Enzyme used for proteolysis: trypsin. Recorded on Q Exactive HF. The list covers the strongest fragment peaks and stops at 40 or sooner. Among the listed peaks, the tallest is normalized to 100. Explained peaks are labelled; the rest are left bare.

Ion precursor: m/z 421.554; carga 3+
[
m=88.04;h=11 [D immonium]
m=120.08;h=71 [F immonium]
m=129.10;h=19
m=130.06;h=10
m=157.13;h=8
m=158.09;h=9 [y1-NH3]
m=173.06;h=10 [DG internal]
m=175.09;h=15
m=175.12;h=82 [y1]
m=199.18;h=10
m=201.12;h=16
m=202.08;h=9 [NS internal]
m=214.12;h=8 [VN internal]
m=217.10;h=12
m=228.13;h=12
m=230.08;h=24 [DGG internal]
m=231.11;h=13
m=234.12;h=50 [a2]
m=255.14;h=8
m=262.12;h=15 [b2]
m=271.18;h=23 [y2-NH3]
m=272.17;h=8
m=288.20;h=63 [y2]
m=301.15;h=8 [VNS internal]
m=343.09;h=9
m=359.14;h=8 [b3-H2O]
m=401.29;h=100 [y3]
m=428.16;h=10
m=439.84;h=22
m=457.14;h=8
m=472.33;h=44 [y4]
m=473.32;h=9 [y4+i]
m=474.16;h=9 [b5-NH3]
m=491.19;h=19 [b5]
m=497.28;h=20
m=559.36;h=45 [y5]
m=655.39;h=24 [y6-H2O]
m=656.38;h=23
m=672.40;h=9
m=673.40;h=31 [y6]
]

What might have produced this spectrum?
NFDGGVNSAILR
Match confidence: 0.99
Lower-ranked matches: n/a